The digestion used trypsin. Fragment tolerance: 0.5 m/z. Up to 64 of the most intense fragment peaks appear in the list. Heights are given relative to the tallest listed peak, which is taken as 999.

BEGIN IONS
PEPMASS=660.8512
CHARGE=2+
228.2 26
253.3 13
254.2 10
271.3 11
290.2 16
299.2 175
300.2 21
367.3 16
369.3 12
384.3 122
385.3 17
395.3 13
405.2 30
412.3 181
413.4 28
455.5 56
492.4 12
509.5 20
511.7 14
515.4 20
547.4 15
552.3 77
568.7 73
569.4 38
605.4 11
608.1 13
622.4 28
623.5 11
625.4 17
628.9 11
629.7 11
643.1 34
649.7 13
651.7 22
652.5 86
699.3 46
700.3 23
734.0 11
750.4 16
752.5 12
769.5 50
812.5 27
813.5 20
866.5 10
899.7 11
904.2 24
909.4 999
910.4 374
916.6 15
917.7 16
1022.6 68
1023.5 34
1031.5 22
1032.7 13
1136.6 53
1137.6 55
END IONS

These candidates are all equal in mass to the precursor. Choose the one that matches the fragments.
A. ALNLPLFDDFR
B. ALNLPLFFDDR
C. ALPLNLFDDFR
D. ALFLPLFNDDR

Option B.

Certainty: almost certain
Fragment assignments: 290.2 [y2+]; 299.2 [b3+]; 384.3 [a4+]; 405.2 [y3+]; 412.3 [b4+]; 413.4 [b4+ 13C]; 455.5 [y7++]; 509.5 [b5+]; 552.3 [y4+]; 568.7 [y9++]; 622.4 [b6+]; 623.5 [b6+ 13C]; 699.3 [y5+]; 700.3 [y5+ 13C]; 769.5 [b7+]; 812.5 [y6+]; 909.4 [y7+]; 910.4 [y7+ 13C]; 916.6 [b8+]; 1022.6 [y8+]; 1023.5 [y8+ 13C]; 1031.5 [b9+]; 1032.7 [b9+ 13C]; 1136.6 [y9+]